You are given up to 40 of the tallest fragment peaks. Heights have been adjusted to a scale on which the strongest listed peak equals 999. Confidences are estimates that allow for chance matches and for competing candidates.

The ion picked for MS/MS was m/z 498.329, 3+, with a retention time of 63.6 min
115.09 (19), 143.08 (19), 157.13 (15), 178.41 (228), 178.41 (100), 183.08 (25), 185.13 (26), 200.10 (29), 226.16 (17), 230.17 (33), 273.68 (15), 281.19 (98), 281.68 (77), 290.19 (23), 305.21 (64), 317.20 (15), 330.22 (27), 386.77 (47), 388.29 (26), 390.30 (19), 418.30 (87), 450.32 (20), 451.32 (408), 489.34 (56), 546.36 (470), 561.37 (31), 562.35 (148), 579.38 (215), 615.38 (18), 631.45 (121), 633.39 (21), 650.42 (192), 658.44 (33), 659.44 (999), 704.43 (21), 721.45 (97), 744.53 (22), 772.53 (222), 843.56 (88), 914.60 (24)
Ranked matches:
- (+304.21)-LAGLLAAQK(+304.21), 99%
PTMs: a TMTpro tag on the N-terminus and a TMTpro tag on K9
Chemical formula: C56[13C]14H123N13[15N]4O17
Intensity explained: 84%
Bond coverage: 8 of 8
From protein: NAD-dependent malic enzyme, mitochondrial (ME2, P23368)
Species: Homo sapiens
Precursor neutral mass: 1491.965 Da
Peptide ends: one end was not made by the enzyme
Order not fixed by the main ion series: none
What each peak is:
- b4, 659.44
- b3, 546.36
- y1, 451.32
- b5, 772.53
- y2, 579.38
- y3, 650.42
- y2-NH3, 562.35
- a4, 631.45
- y4, 721.45
- b6, 843.56
- b1, 418.30
- y2-NH3 2+, 281.68
- cleaved tag, 305.21
- b2, 489.34
- y2-H2O, 561.37
- AQ internal, 200.10
- LA internal, 185.13
- b7, 914.60
- y2 2+, 290.19
- a5, 744.53
- y4-NH3, 704.43
- y3-NH3, 633.39
- a1, 390.30
- AA-CO internal, 115.09
- AA internal, 143.08
- y1 2+, 226.16
- LA-CO internal, 157.13
- y3-NH3 2+, 317.20

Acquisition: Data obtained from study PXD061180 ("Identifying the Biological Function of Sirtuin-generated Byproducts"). Source species: Homo sapiens. Conditions of this sample: strain: HCT116; material: cell lysate; extract: soluble fraction after 48-58 °C heat gradient; multiplexed treatments: water control, O-acetyl-ADP-ribose, ADP-ribose, nicotinamide, NAD, AMP (1 mM each). The protein sample was treated with trypsin for digestion. Instrument: Orbitrap Fusion Lumos, HCD.